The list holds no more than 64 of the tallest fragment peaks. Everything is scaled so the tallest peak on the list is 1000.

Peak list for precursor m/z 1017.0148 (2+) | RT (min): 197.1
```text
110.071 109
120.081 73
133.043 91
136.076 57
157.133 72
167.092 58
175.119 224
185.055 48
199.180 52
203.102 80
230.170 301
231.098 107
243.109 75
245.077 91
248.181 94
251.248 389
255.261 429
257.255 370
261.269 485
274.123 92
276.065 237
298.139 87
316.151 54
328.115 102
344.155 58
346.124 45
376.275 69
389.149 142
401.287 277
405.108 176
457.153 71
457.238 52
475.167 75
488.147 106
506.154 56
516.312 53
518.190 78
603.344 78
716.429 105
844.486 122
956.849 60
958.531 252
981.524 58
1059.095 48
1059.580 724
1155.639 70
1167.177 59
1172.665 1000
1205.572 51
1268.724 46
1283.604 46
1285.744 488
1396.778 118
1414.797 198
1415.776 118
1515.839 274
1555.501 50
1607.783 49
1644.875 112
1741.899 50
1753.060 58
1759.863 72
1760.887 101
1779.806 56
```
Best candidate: LC[Carbamidomethyl]DETEILTNQLSDLIR, confident
Calculated monoisotopic mass: 2032.0147 Da; Precursor mass error: +0.2 ppm; Order not fixed by the main ion series: L1-C2
Peak labels: {"133.043": "immonium C(cam)", "175.119": "y1", "203.102": "int ET-28", "231.098": "int ET", "243.109": "int NQ", "245.077": "int DE", "274.123": "b2", "276.065": "int C[Carbamidomethyl]D", "298.139": "int LSD-18", "316.151": "int LSD", "328.115": "int DET-18", "344.155": "int TNQ", "346.124": "int DET", "389.149": "b3", "401.287": "y3", "405.108": "int C[Carbamidomethyl]DE", "457.238": "int LTNQ", "475.167": "int DETE", "506.154": "int C[Carbamidomethyl]DET", "516.312": "y4", "518.190": "b4", "603.344": "y5", "716.429": "y6", "844.486": "y7", "958.531": "y8", "1059.580": "y9", "1155.639": "y10-17", "1172.665": "y10", "1268.724": "y11-17", "1285.744": "y11", "1396.778": "y12-18", "1414.797": "y12", "1515.839": "y13", "1644.875": "y14", "1741.899": "y15-18"}

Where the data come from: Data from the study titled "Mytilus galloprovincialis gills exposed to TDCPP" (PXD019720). The material is from Mytilus galloprovincialis. Experimental condition: run type: fraction series; material: gills; mixed conditions: control, solvent control (acetone) and TDCPP 10 µg/L at 7 and 28 days; extract: high pH reversed-phase peptide fraction; fraction: fraction 8. For digestion, trypsin was used. Acquisition instrument: LTQ Orbitrap Elite.